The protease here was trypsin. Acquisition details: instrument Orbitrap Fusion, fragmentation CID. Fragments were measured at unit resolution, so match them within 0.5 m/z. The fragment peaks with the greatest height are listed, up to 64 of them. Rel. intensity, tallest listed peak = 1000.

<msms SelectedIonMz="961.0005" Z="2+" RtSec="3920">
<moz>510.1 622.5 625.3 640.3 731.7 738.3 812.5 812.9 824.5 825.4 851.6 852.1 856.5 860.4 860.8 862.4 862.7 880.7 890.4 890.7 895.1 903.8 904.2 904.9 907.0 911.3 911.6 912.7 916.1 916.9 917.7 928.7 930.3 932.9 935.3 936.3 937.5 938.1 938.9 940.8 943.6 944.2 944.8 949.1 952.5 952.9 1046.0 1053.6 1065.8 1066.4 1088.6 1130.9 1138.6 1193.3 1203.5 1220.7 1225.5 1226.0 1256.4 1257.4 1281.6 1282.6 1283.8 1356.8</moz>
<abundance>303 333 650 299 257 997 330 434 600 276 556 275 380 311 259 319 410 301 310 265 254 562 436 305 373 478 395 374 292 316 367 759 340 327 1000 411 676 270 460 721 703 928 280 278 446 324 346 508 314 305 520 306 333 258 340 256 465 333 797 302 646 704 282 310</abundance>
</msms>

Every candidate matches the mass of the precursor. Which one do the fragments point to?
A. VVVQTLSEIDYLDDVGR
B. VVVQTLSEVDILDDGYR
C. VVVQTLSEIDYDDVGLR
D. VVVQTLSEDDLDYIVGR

B, peptide VVVQTLSEVDILDDGYR. Per candidate, the matched b and y ions number 8 for A, 11 for B, 8 for C and 7 for D.

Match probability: 99%
Labelled peaks: 510.1 y4; 625.3 y5; 640.3 b6; 738.3 y6; 812.5 y14²⁺; 851.6 y7; 856.5 b8; 911.6 y16²⁺; 1281.6 y11